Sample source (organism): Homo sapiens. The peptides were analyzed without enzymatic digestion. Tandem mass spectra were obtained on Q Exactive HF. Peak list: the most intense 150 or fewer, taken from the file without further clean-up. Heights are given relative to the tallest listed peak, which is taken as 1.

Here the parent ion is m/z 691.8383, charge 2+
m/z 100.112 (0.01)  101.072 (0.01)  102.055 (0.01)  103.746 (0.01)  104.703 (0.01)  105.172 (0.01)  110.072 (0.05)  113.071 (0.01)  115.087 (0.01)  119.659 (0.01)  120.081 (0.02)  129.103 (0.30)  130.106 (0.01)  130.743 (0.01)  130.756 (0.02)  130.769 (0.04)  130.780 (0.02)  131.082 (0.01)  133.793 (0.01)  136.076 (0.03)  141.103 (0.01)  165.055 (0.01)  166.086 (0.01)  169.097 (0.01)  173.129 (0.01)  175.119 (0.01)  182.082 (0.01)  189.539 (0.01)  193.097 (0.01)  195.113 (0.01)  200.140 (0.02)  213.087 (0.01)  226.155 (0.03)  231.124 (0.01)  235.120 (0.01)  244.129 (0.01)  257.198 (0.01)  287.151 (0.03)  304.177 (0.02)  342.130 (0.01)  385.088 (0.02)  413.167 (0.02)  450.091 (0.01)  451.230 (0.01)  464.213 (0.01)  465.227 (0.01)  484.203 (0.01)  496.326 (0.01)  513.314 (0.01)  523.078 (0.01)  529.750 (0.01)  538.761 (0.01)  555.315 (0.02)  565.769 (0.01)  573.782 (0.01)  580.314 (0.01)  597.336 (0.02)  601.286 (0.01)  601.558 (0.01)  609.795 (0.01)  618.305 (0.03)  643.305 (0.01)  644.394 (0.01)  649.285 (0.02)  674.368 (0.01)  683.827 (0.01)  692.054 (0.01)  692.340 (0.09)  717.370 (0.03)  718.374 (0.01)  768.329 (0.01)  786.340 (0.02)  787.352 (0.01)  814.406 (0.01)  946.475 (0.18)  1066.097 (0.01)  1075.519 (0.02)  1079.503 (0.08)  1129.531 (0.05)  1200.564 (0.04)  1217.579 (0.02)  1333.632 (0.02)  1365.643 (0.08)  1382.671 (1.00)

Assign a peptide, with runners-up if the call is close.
{"FRHRHPDEAAF": "99%"}

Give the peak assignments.
102.055: Imm-E, 110.072: Imm-H, 120.081: Imm-F, 166.086: y1, 287.151: b2-NH3, 304.177: b2, 342.130: PDE internal, 413.167: PDEA internal, 465.227: b7-NH3++, 484.203: PDEAA internal, 529.750: b8-NH3++, 573.782: b9++, 580.314: b4-NH3, 597.336: b4, 609.795: y10-NH3++, 618.305: y10++, 649.285: y6, 717.370: b5-NH3, 718.374: b5-NH3 iso1, 768.329: y7-H2O, 786.340: y7, 946.475: b7, 1075.519: b8, 1079.503: y9, 1129.531: b9-NH3, 1200.564: b10-NH3, 1382.671: precursor

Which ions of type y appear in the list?
y1, y6, y7, y9 and y10.